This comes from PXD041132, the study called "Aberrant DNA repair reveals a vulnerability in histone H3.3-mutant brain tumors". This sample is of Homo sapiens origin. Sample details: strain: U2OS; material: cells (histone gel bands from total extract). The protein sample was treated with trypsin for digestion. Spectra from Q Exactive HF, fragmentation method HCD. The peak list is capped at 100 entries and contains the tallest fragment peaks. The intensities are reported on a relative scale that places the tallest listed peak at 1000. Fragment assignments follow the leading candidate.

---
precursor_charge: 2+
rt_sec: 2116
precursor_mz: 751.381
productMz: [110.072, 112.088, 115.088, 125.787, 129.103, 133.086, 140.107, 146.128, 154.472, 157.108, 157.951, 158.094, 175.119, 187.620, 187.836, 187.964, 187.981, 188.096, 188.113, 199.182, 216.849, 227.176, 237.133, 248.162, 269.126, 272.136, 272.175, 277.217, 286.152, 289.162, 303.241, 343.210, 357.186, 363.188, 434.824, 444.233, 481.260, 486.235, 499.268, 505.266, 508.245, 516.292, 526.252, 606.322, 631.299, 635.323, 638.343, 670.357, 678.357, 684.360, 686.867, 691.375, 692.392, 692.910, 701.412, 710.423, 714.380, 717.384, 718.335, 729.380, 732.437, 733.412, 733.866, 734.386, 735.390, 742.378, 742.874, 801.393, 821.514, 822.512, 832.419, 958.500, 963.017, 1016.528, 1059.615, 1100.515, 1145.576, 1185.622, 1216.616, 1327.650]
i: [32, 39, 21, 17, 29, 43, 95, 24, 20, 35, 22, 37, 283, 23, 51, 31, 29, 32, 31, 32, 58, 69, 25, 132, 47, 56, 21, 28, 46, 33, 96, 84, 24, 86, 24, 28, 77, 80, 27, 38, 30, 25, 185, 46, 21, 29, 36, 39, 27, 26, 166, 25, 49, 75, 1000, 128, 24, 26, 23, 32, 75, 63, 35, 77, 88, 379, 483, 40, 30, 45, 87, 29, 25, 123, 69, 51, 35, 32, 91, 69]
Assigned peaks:
175.12	y1 +R
289.16	y2 +N
516.29	y4 +NL
832.42	y7 +MGQ
1016.53	y8 +K(+56.03)
1145.58	y9 +E
1216.62	y10 +A
686.87	y11^2+ +R
286.15	b2 +ER
357.19	b3 +A
486.24	b4 +E
670.36	b5 +K(+56.03)
801.39	b6 +M
1100.52	b9 +GQN
1327.65	b11 +LN
157.11	y1-18
158.09	y1-17
272.14	y2-17
499.27	y4-17
678.36	y11-17^2+
269.13	b2-17
742.38	prec-18^2+
742.87	prec-17^2+
112.09	immonium R-17
Possible identities:
#1 ERAEK(+56.03)MGQNLNR (highly likely, 90%)
Modifications: propionylation on K5
Chemical formula: C60H104N22O21S
Explained intensity: 39%
Bond coverage: 10 of 11
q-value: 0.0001
Protein: Scaffold protein ILK (ILK, Q13418)
Taxon: Homo sapiens
Precursor neutral mass: 1500.747 Da
Residues whose order the peaks leave open: G7-Q8